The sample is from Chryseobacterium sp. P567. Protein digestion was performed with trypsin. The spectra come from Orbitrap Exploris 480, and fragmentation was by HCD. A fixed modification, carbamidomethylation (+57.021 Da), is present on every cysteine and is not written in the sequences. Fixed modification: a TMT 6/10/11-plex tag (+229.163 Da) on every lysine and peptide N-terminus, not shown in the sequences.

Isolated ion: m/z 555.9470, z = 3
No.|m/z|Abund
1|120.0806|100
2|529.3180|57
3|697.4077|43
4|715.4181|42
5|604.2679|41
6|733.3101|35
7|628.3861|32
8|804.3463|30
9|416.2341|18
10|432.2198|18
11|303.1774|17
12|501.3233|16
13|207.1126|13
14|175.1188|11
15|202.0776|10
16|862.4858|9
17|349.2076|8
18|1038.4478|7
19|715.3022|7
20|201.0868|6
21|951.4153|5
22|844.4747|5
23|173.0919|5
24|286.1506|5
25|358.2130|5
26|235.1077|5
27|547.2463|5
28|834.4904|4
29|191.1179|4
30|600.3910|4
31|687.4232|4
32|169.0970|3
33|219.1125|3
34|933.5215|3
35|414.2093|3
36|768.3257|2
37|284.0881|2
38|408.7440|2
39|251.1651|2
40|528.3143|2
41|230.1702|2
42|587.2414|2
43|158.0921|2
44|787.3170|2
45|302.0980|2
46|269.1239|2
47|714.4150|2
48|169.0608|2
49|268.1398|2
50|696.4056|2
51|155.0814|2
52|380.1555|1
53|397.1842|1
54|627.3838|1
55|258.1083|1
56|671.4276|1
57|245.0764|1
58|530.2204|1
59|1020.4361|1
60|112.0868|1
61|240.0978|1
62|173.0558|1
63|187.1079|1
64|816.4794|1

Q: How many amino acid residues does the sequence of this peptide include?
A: Residue count: 13.

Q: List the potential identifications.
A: EGIVSFAEGDEQR
Probability: 0.99

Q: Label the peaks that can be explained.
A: {"120.0806": "F immonium", "529.3180": "b3", "697.4077": "b5-H2O", "715.4181": "b5", "604.2679": "y5", "733.3101": "y6", "628.3861": "b4", "804.3463": "y7", "416.2341": "b2", "432.2198": "y3", "303.1774": "y2", "501.3233": "a3", "207.1126": "internal SF-CO", "175.1188": "y1", "862.4858": "b6", "1038.4478": "y9", "715.3022": "y6-H2O", "201.0868": "internal AE", "951.4153": "y8", "844.4747": "b6-H2O", "173.0919": "internal AE-CO", "286.1506": "y2-NH3", "235.1077": "internal SF", "547.2463": "y4", "834.4904": "a6", "191.1179": "internal FA-CO", "600.3910": "a4", "687.4232": "a5", "169.0970": "internal VS-H2O", "219.1125": "internal FA", "933.5215": "b7", "414.2093": "y3-H2O", "284.0881": "internal EGD-H2O", "230.1702": "cleaved tag", "587.2414": "y5-NH3", "158.0921": "y1-NH3", "787.3170": "y7-NH3", "302.0980": "internal EGD", "258.1083": "internal EQ", "245.0764": "internal DE", "530.2204": "y4-NH3", "1020.4361": "y9-H2O", "112.0868": "R-NH3 immonium", "240.0978": "internal EQ-H2O", "173.0558": "internal GD", "187.1079": "internal VS"}

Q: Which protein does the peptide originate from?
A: Acyl-CoA dehydrogenase (AOB46_11040, A0A0N1KSR3, Chryseobacterium indologenes), residues 545 to 557 (not unique: other genes encoding it, 5).

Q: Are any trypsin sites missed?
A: No.

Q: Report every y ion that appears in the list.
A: y1, y2, y3, y4, y5, y6, y7, y8 and y9.

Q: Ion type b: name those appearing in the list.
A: b2, b3, b4, b5, b6 and b7.